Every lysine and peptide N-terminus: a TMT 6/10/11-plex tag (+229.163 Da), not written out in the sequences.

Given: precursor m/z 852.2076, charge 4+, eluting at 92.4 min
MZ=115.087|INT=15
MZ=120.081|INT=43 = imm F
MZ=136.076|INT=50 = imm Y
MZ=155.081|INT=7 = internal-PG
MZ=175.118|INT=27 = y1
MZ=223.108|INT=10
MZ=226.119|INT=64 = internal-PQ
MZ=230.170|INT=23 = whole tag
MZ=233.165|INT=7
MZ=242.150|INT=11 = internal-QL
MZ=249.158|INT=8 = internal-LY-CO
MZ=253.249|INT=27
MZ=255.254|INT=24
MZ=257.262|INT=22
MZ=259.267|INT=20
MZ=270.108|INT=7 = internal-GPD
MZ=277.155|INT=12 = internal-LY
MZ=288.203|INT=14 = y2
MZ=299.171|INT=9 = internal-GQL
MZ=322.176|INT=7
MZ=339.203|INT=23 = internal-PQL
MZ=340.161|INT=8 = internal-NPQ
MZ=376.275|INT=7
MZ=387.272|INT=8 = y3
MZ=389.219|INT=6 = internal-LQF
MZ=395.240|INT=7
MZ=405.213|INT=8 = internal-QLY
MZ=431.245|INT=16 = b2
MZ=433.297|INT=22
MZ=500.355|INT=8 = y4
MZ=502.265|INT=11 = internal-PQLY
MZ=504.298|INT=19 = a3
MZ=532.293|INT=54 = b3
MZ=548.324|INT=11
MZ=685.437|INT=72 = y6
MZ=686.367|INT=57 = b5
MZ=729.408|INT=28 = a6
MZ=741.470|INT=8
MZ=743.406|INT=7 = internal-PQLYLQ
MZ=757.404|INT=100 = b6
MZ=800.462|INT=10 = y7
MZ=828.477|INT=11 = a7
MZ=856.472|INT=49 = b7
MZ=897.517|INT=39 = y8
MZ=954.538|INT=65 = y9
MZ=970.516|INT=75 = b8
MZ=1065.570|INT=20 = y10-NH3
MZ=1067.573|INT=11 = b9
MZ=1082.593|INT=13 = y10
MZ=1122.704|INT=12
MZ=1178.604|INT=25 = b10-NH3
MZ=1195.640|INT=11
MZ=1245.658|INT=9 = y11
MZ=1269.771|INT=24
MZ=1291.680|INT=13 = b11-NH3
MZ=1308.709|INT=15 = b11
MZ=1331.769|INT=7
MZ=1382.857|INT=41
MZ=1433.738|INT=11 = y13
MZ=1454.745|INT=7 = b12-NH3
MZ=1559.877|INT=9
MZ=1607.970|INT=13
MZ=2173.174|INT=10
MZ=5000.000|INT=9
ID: SNTPGAVNPQLYLQFLTSYQGPDGQLVLR [99%]
Calculated mass: 3404.7931 Da | Mass error: +2.4 ppm | Intensity explained: 77% | Bonds covered: 19 of 28 | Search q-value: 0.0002 | Precursor neutral mass: 3404.801 Da

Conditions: Sampled organism(s): Lathyrus oleraceus subsp. oleraceus. Sample conditions: material: seed protein isolate. Protein cleavage by trypsin. Analysis was carried out on Q Exactive.